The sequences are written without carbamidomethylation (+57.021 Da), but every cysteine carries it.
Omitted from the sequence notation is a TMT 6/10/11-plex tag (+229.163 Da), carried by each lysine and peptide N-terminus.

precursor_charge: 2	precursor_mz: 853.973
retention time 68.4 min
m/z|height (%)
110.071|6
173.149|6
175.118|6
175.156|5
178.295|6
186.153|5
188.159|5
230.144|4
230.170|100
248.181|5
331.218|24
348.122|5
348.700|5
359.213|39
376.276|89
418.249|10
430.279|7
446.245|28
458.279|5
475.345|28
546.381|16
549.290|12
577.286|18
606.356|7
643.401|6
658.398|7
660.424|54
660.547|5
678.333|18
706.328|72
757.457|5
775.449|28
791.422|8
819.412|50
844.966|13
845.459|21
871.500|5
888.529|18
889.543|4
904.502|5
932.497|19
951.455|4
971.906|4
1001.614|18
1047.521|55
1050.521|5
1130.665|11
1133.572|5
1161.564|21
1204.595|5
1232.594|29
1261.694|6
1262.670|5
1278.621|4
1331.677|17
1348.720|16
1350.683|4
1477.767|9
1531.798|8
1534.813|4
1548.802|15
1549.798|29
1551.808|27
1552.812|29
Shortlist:
#1 ESMELLDNAVK: almost certain, 99%
Modifications: only the fixed ones
Chemical formula: C68[13C]8H129N15[15N]2O24S
Theoretical neutral mass: 1705.9326 Da
Source protein: Cytochrome P450 1B1 (Cyp1b1, Q64429)
Protein positions: 524-534
Species: Mus musculus
Peak labels:
230.170,intact tag
376.276,y1
706.328,b4
1047.521,b7
660.424,y4
819.412,b5
359.213,b1
1232.594,b9
446.245,b2
775.449,y5
475.345,y2
331.218,a1
1161.564,b8
845.459,parent-NH3^2
932.497,b6
577.286,b3
1001.614,y7
888.529,y6
678.333,a4
1331.677,b10
546.381,y3
844.966,parent-H2O^2
549.290,a3
1130.665,y8
418.249,a2
791.422,a5
643.401,y4-NH3
1261.694,y9
348.122,internal SME
1133.572,a8
871.500,y6-NH3
904.502,a6

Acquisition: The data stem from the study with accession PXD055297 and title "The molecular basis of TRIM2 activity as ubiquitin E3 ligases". Species in the dataset: Homo sapiens and Mus musculus. Proteolysis was carried out with trypsin. The method of fragmentation was HCD.